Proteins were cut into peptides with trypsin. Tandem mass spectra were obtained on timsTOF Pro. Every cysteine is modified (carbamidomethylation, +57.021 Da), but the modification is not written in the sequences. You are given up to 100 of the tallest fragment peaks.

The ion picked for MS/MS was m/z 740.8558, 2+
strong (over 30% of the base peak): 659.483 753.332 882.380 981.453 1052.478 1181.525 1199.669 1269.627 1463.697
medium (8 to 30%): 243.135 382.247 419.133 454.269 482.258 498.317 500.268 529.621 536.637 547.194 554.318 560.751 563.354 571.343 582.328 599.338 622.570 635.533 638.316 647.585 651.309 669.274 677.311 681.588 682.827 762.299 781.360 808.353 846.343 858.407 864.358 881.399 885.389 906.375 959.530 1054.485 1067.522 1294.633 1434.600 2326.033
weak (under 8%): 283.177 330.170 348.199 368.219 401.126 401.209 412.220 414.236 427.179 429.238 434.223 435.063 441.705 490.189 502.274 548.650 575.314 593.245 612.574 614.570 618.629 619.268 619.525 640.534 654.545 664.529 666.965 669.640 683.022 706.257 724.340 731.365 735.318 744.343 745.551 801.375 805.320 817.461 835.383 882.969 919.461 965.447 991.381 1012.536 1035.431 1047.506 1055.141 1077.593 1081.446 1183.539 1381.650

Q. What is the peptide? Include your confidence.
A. VSLEAVEDGFGETK
ID confidence: secure
Could also be: none

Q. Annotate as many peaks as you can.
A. 1052.478 is y10+, 1181.525 is y11+, 882.380 is y8+, 981.453 is y9+, 753.332 is y7+, 500.268 is b5+, 1294.633 is y12+, 638.316 is y6+, 599.338 is b6+, 864.358 is y8-H2O+, 482.258 is b5-H2O+, 682.827 is y13-NH3++, 243.135 is int. LE, 571.343 is a6+, 434.223 is y4+, 1381.650 is y13+, 1047.506 is b10+, 429.238 is b4+, 735.318 is y7-H2O+

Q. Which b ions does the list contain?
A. b4, b5, b6 and b10.

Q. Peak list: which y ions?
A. y4, y6, y7, y8, y9, y10, y11, y12 and y13.